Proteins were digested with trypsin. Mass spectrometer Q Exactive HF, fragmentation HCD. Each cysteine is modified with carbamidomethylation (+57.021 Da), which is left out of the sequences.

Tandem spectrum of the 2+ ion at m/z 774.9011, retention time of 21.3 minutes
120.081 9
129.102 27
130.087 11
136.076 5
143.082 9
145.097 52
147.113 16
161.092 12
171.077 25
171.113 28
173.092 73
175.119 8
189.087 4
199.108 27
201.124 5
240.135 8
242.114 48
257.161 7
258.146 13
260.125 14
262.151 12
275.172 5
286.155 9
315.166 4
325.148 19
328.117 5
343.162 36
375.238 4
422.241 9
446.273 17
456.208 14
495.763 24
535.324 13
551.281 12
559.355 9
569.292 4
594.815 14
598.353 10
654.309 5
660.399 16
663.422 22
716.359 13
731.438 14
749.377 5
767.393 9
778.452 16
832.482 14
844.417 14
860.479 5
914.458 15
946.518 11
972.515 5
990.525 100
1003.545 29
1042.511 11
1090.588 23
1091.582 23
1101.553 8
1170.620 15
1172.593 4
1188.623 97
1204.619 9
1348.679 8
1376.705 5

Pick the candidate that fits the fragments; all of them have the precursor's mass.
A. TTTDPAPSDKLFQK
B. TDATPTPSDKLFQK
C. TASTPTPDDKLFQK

Answer: C
Match counts for b and y ions: 6 for A, 6 for B and 14 for C.

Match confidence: 99%
Fragment annotation: y1 at 147.113 | y2 at 275.172 | y3 at 422.241 | y4 at 535.324 | y5 at 663.422 | y6 at 778.452 | y8 at 990.525 | y8(2+) at 495.763 | y9 at 1091.582 | y10 at 1188.623 | y10(2+) at 594.815 | y12 at 1376.705 | b2 at 173.092 | b3 at 260.125 | y1-18 at 129.102 | y1-17 at 130.087 | y2-18 at 257.161 | y2-17 at 258.146 | y8-18 at 972.515 | y10-18 at 1170.620 | b3-18 at 242.114 | b4-18 at 343.162 | a2 at 145.097 | ST-28 internal at 161.092 | ST-18 internal at 171.077 | TP-28 internal at 171.113 | ST internal at 189.087 | TP internal at 199.108 | PDD internal at 328.117 | PDDK internal at 456.208 | PDDKL internal at 569.292 | PTPDDK internal at 654.309 | PDDKLF internal at 716.359 | immonium F at 120.081